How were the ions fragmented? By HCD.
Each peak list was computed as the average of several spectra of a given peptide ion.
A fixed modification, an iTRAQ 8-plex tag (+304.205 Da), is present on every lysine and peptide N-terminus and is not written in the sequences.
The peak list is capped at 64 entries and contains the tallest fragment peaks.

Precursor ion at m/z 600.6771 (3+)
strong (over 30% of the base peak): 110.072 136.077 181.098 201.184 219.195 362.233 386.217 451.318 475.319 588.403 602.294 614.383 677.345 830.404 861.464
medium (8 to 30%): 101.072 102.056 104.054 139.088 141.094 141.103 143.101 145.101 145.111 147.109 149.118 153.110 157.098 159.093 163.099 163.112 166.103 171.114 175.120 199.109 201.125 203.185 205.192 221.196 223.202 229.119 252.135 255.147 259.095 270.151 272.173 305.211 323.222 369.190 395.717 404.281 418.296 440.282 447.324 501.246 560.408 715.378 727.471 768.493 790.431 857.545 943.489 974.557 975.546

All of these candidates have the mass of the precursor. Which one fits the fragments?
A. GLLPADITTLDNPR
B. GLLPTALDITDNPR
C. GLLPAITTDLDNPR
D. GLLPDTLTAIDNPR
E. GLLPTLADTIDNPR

B, GLLPTALDITDNPR.

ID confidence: 0.99
Assignments: 175.120 y1, 252.135 internal PTA-H2O, 255.147 y2-NH3, 270.151 internal PTA, 272.173 y2, 305.211 tag ion, 362.233 b1, 369.190 y3-NH3, 386.217 y3, 447.324 a2, 475.319 b2, 501.246 y4, 560.408 a3, 588.403 b3, 602.294 y5, 715.378 y6, 768.493 b5-H2O, 830.404 y7, 857.545 b6, 943.489 y8